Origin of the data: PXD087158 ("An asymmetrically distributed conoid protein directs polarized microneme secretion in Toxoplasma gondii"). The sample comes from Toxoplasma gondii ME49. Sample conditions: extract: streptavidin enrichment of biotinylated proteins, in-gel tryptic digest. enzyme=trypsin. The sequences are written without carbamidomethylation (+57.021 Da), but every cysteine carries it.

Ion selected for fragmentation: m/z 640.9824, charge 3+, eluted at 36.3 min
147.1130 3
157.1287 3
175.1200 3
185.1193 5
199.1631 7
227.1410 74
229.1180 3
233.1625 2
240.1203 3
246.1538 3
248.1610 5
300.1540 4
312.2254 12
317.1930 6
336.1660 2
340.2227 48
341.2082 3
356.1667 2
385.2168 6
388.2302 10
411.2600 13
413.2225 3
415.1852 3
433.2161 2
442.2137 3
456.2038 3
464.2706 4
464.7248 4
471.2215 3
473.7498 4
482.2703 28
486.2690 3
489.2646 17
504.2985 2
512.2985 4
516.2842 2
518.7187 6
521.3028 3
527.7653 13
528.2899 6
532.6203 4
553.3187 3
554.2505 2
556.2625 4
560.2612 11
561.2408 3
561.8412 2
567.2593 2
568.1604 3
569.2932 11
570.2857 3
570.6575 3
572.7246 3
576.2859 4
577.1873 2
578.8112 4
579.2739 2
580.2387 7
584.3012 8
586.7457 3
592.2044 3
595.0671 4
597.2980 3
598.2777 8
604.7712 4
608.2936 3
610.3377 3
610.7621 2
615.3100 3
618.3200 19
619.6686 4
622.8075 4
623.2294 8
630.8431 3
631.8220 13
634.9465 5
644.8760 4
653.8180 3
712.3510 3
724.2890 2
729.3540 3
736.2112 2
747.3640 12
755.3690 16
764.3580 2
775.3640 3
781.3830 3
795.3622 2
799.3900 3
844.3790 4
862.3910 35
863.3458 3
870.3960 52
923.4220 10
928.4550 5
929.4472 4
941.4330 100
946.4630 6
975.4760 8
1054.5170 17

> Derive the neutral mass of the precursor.
The value is 1919.925 Da, the product of (m/z − 1.00728) and 3.

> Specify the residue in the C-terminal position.
R = arginine.

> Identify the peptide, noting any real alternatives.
{"QKEQTPSFLDEETAAAR": "99%"}

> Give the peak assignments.
* 175.1200 = y1
* 246.1538 = y2
* 317.1930 = y3
* 388.2302 = y4
* 464.7248 = b8-H2O^2
* 579.2739 = b10-NH3^2
* 597.2980 = b5-H2O
* 598.2777 = b5-NH3
* 615.3100 = b5
* 618.3200 = y6
* 653.8180 = y12^2
* 729.3540 = y7-H2O
* 747.3640 = y7
* 781.3830 = b7-H2O
* 799.3900 = b7
* 844.3790 = y8-H2O
* 862.3910 = y8
* 928.4550 = b8-H2O
* 946.4630 = b8
* 975.4760 = y9

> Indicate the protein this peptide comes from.
PWI domain-containing protein (TGME49_270770, S8EYE3), residues 571 to 587.

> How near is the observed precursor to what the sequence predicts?
That is an error of +1.5 ppm, since the calculated m/z is 640.9814.

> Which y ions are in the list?
y1, y2, y3, y4, y6, y7, y8, y9 and y12.

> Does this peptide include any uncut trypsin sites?
Missed sites: 1, after K2.